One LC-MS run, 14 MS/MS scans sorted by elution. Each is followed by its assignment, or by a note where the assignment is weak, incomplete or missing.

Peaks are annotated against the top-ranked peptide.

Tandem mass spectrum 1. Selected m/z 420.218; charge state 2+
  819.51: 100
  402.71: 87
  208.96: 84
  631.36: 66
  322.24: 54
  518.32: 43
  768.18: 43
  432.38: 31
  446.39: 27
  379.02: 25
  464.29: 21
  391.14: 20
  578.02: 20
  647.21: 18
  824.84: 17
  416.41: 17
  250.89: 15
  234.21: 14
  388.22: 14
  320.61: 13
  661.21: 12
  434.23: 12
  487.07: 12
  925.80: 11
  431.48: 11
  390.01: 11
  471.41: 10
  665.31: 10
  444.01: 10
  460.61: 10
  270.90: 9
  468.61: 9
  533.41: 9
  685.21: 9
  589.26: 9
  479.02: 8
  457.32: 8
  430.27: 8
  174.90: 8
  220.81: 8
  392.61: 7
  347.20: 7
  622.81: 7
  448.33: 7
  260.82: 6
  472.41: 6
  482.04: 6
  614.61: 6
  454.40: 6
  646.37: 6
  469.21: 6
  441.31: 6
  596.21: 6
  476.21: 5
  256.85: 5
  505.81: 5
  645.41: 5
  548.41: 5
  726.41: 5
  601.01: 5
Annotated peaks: nothing assigned
Match: none found

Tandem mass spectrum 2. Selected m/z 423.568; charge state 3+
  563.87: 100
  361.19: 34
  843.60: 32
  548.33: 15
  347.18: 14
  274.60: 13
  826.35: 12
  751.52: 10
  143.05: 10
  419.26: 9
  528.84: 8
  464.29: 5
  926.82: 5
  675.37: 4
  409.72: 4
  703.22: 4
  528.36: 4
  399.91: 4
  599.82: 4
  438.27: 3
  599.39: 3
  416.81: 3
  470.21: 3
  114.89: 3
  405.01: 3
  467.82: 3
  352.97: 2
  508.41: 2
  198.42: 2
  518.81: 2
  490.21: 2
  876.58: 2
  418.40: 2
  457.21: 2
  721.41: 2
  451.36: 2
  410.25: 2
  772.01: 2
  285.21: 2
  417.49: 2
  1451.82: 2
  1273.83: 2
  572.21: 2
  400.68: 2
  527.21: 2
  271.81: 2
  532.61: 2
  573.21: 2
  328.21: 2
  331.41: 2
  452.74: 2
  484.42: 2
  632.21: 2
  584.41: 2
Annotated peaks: 451.36 [y3], 548.33 [y4], 274.60 [y4^2+], 528.36 [y9^2+], 563.87 [y10^2+], 599.39 [y11^2+], 399.91 [y11^3+], 143.05 [b2], 721.41 [b8], 361.19 [b8^2+], 409.72 [b9^2+], 419.26 [y7-18^2+], 457.21 [b10-18^2+]
Match: AAAEAHGLPLYR (confidence 99%)
Bond coverage: 5 of 11
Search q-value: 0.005
From protein: Enolase (eno, A0A975GL54)

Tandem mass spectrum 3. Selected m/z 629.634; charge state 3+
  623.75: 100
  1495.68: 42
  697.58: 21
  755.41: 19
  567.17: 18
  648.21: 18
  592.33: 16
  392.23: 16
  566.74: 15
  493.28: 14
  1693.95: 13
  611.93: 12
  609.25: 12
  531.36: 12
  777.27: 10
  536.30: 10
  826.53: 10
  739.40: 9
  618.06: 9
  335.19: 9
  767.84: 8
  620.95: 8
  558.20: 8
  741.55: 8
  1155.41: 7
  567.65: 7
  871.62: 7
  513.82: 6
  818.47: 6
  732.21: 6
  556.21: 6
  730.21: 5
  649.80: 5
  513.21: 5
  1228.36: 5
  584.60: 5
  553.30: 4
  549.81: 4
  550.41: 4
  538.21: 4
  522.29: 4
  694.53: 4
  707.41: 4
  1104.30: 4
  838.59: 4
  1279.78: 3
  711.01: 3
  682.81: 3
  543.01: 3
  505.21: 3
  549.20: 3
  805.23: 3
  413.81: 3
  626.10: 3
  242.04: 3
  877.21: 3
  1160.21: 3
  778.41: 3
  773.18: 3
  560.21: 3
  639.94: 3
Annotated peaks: 335.19 [y3], 392.23 [y4], 493.28 [y5], 592.33 [y6], 755.41 [y7], 826.53 [y8], 413.81 [y8^2+], 609.25 [y12^2+], 242.04 [b4^2+], 531.36 [b10^2+], 567.17 [b11^2+], 648.21 [b12^2+], 697.58 [b13^2+], 1495.68 [b14], 777.27 [b15^2+], 522.29 [b10-18^2+], 739.40 [b14-18^2+], 767.84 [b15-18^2+], 818.47 [b16-18^2+], 623.75 [precursor-18^3+]
Match: GC[Carbamidomethyl]QHSTGGYLAYVTGTSK (confidence 90%)
Bond coverage: 8 of 17
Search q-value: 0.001
From protein: Acetate--CoA ligase (acsA1, A0A975BJM0)

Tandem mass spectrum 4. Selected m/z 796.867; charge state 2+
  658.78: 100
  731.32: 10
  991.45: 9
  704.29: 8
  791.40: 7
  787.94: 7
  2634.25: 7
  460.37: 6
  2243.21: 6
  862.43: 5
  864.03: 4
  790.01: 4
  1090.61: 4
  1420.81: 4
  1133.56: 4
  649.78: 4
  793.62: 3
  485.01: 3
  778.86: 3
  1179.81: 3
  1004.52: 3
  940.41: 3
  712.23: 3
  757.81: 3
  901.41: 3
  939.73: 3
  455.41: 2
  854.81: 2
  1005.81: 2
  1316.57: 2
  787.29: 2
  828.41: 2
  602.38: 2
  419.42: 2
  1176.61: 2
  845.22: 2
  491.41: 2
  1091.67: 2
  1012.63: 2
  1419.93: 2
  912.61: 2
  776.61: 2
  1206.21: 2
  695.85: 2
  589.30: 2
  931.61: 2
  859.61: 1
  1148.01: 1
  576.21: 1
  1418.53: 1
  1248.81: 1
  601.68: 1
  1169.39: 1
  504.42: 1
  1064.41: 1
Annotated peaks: 460.37 [y4], 589.30 [y5], 704.29 [y6], 791.40 [y7], 862.43 [y8], 991.45 [y9], 1090.61 [y10], 1316.57 [y12], 658.78 [y12^2+], 602.38 [b5], 731.32 [b6], 1004.52 [b9], 1133.56 [b10], 649.78 [y12-18^2+], 787.94 [precursor-18^2+], 1091.67 [y10 isotope]
Match: YLPEVEASDEDAVR (confidence 99%)
Bond coverage: 8 of 13
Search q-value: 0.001
From protein: Fumarate hydratase class I (fumA, A0A975BU05)

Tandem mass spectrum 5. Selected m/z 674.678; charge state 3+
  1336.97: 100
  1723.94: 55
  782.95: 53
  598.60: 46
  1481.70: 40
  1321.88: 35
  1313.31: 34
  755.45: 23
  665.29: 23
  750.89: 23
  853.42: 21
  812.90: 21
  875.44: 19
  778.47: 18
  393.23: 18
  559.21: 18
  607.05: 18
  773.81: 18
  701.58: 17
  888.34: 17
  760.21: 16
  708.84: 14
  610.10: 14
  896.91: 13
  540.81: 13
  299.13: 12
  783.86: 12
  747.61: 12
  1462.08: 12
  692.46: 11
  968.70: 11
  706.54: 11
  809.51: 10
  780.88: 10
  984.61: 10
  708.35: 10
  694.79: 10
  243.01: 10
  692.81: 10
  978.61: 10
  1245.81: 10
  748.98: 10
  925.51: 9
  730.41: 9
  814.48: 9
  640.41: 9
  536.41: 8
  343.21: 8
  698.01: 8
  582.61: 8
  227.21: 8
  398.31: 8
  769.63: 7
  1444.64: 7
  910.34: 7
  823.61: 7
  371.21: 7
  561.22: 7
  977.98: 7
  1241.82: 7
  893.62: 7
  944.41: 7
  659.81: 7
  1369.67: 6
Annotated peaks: 393.23 [y3], 708.35 [y6], 809.51 [y7], 1336.97 [y13], 769.63 [y16^2+], 812.90 [y17^2+], 1723.94 [y18], 299.13 [b3], 398.31 [b4], 814.48 [b9], 984.61 [b11], 701.58 [b16^2+], 750.89 [b17^2+], 910.34 [y19-18^2+], 598.60 [b14-18^2+], 692.46 [b16-18^2+]
Match: NAIVSGGSQGIGTATSVEFAR (confidence 90%)
Bond coverage: 11 of 20
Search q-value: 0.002
From protein: Beta-ketoacyl-ACP reductase (dnm_055550, A0A975BQT5)

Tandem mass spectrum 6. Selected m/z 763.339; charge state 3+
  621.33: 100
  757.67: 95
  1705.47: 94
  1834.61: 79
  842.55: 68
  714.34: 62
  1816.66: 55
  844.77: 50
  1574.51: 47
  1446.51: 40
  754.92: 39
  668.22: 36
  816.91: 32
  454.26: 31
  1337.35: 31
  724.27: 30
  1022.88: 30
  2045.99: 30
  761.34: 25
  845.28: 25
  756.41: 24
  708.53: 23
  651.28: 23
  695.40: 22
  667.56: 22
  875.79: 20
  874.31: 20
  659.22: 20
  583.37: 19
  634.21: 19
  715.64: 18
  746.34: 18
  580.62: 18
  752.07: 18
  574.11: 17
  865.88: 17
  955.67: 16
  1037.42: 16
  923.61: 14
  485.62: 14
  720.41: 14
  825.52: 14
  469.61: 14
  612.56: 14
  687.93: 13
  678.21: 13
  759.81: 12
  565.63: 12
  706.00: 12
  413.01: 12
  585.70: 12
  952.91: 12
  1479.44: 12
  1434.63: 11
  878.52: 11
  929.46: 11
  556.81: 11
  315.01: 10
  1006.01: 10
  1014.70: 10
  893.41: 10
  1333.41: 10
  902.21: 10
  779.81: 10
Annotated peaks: 454.26 [y4], 583.37 [y5], 714.34 [y6], 842.55 [y7], 651.28 [y10^2+], 1037.42 [y18^2+], 574.11 [b11^2+], 1333.41 [b12], 667.56 [b12^2+], 1446.51 [b13], 724.27 [b13^2+], 1574.51 [b14], 1705.47 [b15], 1834.61 [b16], 1022.88 [b18^2+], 634.21 [b7-18], 1816.66 [b16-18], 485.62 [b10-17^2+ or b10-18^2+], 565.63 [b11-17^2+ or b11-18^2+], 844.77 [b15-18^2+ or b15-17^2+], 874.31 [y14-17^2+ or y14-18^2+], 757.67 [precursor-18^3+]
Match: QSGGHGQYGDC[Carbamidomethyl]WIQMEPLPK (confidence 99%)
Bond coverage: 9 of 19
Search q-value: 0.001
From protein: Elongation factor G (fusA2, A0A975GQC8)

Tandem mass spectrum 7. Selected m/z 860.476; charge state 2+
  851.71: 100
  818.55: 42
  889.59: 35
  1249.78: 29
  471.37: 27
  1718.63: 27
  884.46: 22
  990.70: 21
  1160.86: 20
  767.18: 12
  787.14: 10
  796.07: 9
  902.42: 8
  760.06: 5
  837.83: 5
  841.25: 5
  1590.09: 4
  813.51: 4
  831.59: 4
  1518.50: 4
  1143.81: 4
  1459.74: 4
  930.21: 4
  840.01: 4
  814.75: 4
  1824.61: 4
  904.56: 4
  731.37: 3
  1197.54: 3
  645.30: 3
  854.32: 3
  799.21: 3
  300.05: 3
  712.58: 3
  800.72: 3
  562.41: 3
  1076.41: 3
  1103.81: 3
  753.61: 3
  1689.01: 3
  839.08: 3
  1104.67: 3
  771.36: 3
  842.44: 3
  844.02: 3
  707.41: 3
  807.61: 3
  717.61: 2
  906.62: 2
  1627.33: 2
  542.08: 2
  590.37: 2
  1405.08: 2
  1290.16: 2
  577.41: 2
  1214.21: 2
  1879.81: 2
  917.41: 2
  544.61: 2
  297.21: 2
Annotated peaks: 471.37 [y5], 818.55 [y8], 889.59 [y9], 990.70 [y10], 1103.81 [y11], 1160.86 [y12], 796.07 [y16^2+], 831.59 [b8], 902.42 [b9], 1249.78 [b12], 590.37 [y6-18], 1143.81 [y12-17], 787.14 [y16-18^2+], 300.05 [b3-18], 712.58 [b7-18], 813.51 [b8-18], 884.46 [b9-18], 851.71 [precursor-18^2+]
Match: EGMLEGLTAPLHPGAVK (confidence 99%)
Bond coverage: 7 of 16
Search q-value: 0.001
From protein: TRAP transporter, receptor protein (dnm_038020, A0A975GNH2)

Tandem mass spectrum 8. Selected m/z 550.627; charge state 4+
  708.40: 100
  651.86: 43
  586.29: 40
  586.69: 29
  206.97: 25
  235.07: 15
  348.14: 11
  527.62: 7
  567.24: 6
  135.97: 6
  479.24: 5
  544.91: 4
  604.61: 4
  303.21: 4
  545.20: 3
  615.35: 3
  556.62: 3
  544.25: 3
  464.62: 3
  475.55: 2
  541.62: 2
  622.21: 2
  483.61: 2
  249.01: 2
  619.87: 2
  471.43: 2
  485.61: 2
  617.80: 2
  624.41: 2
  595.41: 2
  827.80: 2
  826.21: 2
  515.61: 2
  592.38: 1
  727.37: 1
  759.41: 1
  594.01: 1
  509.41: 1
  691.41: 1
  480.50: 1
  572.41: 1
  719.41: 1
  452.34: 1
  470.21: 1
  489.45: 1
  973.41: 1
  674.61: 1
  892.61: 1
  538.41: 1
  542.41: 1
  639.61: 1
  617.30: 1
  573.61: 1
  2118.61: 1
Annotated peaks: nothing assigned
Match: unassigned

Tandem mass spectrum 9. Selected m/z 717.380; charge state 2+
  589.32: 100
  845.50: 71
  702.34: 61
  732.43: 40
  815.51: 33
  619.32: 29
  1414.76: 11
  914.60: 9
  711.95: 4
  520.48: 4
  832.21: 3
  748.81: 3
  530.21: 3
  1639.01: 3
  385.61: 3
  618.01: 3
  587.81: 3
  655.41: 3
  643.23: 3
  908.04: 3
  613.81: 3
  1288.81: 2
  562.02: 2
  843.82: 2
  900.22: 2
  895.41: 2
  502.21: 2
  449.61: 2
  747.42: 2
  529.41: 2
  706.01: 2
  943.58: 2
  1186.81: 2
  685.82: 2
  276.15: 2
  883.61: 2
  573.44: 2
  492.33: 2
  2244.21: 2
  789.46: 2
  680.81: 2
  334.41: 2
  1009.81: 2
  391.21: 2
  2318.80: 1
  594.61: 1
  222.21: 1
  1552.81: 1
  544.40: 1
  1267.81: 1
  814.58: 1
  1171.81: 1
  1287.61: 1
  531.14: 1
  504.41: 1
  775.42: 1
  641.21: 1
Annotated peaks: 276.15 [y2], 589.32 [y5], 702.34 [y6], 815.51 [y7], 914.60 [y8], 619.32 [b6], 732.43 [b7], 845.50 [b8], 502.21 [b5-18]
Match: GYIDAVILPSETR (confidence 99%)
Bond coverage: 5 of 12
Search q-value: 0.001
From protein: Propionyl-CoA carboxylase beta chain (pccB, A0A975BR10)

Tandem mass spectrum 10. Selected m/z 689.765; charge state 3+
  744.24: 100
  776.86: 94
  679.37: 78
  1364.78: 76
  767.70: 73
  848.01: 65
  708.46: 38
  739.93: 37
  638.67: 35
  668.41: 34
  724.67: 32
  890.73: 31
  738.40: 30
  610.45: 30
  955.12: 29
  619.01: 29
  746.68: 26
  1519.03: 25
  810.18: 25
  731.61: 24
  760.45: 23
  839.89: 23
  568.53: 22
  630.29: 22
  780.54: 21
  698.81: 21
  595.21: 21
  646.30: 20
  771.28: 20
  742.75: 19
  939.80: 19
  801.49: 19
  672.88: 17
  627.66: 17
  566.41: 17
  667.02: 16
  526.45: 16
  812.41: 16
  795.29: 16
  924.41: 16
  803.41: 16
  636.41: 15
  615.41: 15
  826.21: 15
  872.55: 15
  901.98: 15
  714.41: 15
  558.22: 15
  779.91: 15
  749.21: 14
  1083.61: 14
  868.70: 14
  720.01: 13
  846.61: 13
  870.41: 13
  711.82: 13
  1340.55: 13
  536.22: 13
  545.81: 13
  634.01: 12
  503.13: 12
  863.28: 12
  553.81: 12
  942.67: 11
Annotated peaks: nothing assigned
Match: no confident match

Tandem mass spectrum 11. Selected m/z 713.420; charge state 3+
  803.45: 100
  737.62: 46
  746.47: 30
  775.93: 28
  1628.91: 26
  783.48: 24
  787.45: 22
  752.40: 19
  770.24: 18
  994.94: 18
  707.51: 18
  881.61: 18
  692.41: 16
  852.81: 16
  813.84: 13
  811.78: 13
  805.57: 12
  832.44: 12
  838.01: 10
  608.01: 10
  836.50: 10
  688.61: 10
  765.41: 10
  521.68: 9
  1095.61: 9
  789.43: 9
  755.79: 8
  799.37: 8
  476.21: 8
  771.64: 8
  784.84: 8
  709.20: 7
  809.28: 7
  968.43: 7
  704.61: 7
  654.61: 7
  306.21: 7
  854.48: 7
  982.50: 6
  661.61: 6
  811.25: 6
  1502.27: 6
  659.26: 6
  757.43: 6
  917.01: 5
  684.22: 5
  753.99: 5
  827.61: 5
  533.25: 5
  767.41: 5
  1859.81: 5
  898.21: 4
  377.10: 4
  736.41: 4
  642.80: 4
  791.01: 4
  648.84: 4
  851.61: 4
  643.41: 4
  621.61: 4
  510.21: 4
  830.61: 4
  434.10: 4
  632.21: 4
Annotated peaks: 306.21 [y2], 377.10 [y3], 434.10 [y4], 533.25 [y5], 632.21 [y6], 746.47 [y7], 803.45 [y8], 642.80 [y13^2+], 692.41 [y14^2+], 784.84 [y16^2+], 854.48 [b9], 753.99 [b16^2+], 852.81 [b18^2+], 881.61 [b19^2+], 917.01 [b20^2+], 982.50 [b21^2+], 737.62 [b8-18], 836.50 [b9-18], 775.93 [y16-17^2+ or y16-18^2+], 832.44 [y17-17^2+ or y17-18^2+], 707.51 [precursor-18^3+]
Match: EGIASILAVPIVTAGNVVGAMR (confidence 99%)
Bond coverage: 11 of 21
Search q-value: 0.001
From protein: GAF domain-containing protein (dnm_049550, A0A975BPD6)

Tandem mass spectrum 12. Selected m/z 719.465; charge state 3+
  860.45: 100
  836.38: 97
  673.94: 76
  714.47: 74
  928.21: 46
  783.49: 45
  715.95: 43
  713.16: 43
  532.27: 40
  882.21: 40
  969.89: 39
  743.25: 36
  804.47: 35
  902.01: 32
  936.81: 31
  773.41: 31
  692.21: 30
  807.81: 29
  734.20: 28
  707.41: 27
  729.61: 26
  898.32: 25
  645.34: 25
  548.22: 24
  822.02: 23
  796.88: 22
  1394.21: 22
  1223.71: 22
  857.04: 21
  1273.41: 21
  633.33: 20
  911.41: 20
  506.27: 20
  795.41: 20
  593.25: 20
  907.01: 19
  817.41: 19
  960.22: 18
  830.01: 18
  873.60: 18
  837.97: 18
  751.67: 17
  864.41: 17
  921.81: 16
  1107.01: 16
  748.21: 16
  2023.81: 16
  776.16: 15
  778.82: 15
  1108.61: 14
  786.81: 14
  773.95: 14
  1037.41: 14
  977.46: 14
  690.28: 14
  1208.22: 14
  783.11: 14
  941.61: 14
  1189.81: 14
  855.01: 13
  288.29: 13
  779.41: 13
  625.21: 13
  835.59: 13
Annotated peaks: nothing assigned
Match: not identified

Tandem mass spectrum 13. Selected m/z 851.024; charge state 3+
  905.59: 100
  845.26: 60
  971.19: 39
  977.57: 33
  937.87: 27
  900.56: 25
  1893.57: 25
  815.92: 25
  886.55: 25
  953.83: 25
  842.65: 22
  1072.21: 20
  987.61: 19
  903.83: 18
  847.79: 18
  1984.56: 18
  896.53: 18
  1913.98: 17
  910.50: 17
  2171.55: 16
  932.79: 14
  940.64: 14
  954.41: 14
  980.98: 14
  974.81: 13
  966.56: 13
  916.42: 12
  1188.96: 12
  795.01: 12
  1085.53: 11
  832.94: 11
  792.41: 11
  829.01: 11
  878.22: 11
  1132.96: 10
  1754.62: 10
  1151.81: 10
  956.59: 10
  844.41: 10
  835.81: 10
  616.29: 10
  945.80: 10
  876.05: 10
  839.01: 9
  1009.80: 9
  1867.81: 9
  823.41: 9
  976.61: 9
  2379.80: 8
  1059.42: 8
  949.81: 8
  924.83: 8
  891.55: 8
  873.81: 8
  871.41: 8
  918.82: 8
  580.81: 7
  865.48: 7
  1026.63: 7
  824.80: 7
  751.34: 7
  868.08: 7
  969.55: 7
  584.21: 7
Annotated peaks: nothing assigned
Match: not identified

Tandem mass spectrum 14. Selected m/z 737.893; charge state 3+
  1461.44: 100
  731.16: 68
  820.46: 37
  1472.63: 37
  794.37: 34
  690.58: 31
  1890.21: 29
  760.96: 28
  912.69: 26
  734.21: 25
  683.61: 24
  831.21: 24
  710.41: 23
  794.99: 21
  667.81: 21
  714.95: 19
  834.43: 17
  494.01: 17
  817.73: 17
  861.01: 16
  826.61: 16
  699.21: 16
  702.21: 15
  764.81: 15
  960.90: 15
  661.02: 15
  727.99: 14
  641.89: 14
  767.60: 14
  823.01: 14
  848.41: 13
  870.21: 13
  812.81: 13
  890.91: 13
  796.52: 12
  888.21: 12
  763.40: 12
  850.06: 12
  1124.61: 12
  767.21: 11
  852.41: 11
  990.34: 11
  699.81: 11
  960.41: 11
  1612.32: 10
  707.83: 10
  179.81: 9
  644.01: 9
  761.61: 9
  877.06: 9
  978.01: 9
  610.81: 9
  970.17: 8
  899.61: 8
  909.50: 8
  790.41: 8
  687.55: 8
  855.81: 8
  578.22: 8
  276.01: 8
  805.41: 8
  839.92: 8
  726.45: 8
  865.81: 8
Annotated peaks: nothing assigned
Match: unidentified

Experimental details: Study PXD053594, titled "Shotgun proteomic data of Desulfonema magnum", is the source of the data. The analysed material came from Desulfonema magnum str. Montpellier. Sample conditions: material: cells; medium: succinate; extract: whole-cell lysate, in-solution tryptic digest (shotgun). The proteins underwent trypsin digestion. Spectra were acquired on Bruker Daltonics amaZon series. MS2 resolution: low (0.5 m/z tolerance).